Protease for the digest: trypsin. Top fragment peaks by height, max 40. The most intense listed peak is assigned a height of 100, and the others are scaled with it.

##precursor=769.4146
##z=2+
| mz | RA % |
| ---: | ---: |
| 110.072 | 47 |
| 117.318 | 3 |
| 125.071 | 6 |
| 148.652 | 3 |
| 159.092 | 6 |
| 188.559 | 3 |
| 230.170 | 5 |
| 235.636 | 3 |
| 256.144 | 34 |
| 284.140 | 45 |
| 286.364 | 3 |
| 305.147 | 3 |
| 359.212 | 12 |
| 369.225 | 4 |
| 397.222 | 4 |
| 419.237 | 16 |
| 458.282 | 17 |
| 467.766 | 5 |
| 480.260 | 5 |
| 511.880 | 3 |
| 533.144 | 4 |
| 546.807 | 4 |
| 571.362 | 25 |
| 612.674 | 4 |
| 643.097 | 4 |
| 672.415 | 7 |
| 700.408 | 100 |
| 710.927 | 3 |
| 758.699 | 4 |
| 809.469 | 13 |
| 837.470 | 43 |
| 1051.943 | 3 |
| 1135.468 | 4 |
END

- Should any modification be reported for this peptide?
  Yes. The peptide carries the following: a TMT 6/10/11-plex tag on the N-terminus.

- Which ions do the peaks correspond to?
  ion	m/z
y3	305.147
b1	359.212
b2	458.282
b3	571.362
b4	700.408
b5	837.470
b5^2+	419.237
b6^2+	467.766
a4	672.415
a5	809.469
internal PW-CO	256.144
internal PW	284.140
internal PWI	397.222
imm. H	110.072
imm. W	159.092
cleaved tag	230.170

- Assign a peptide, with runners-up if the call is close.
  [+229.1629]-EVLEHPWITAN
Certainty: very strong, 99%

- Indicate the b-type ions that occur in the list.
  b1, b2, b3, b4, b5 and b6.

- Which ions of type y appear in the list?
  y3.

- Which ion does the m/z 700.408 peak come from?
  m/z 700.408: b4, the first 4 residues (EVLE), charge 1+.